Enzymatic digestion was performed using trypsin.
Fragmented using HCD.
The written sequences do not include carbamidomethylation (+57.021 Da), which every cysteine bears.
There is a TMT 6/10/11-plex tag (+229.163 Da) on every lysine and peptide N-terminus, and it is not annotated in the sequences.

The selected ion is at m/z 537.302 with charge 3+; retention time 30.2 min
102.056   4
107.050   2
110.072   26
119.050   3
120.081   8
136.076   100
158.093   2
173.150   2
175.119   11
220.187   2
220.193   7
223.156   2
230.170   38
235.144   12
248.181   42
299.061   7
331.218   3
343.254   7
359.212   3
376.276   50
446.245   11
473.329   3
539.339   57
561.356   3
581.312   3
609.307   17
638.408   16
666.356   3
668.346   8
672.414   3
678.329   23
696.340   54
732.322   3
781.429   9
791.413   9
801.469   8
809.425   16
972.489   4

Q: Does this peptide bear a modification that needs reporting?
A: No, there is none to report.

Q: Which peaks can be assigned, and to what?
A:
  102.056 Imm-E
  136.076 Imm-Y
  230.170 tag ion
  331.218 a1
  359.212 b1
  376.276 y1
  446.245 b2
  539.339 y2
  581.312 a3
  609.307 b3
  638.408 y3
  668.346 a4
  678.329 b4-H2O
  696.340 b4
  781.429 a5
  791.413 b5-H2O
  801.469 y4
  809.425 b5
  972.489 b6

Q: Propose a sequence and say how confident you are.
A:
1. ESYSIYVYK (confidence 99%)

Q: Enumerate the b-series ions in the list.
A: b1, b2, b3, b4, b5 and b6.

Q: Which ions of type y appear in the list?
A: y1, y2, y3 and y4.

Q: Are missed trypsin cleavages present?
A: No site was missed.

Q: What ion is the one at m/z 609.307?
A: That's b3 at m/z 609.307, in other words the first 3 residues (ESY), charge 1+.